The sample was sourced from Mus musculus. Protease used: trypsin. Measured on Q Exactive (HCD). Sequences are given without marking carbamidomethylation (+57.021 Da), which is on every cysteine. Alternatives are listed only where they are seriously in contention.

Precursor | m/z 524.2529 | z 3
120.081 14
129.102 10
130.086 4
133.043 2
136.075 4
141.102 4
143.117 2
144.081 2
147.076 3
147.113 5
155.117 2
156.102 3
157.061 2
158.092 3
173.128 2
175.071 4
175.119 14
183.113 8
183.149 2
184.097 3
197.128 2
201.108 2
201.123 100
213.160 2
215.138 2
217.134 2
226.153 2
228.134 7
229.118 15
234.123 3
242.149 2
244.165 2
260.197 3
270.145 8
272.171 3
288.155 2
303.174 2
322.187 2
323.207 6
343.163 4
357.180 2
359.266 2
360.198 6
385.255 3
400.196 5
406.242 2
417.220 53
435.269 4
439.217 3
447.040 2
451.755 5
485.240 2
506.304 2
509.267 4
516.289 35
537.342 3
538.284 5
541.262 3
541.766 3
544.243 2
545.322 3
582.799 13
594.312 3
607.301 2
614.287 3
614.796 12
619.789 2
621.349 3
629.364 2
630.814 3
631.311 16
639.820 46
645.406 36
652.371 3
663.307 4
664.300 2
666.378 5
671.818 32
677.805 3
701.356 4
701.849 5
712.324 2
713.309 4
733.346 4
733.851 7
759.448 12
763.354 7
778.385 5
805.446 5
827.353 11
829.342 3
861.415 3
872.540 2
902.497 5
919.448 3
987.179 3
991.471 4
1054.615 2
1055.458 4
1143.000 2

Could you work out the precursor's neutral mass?
The calculation (m/z − 1.00728) × 3 returns 1569.737 Da.

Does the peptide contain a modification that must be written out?
Reportable modification: yes; oxidation on M6.

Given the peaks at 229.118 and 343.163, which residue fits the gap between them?
A difference of 114.045 is observed; it matches asparagine (N), residue mass 114.043.

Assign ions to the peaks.
  175.119 y1
  303.174 y2
  360.198 y3
  417.220 y4
  516.289 y5
  631.311 y6
  778.385 y7
  541.262 y9^2
  614.796 y10^2
  671.818 y11^2
  229.118 b2
  343.163 b3
  1055.458 b8
  158.092 y1-NH3
  400.196 y4-NH3
  614.287 y6-NH3
  861.415 y8-CH4SO
  509.267 y9-CH4SO^2
  582.799 y10-CH4SO^2
  639.820 y11-CH4SO^2
  663.307 y11-NH3^2
  201.123 a2
  228.134 LN internal
  120.081 F immonium
  541.766 y9^2+i

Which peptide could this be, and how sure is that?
{"DLNFRM(ox)FDVGGQR": 0.99}
Further peaks fit a co-eluting peptide: SSLNPILFR/2 at m/z 523.80, with b2 175.071, b3 288.155, y2 322.187, y3 435.269, y5 645.406, y6 759.448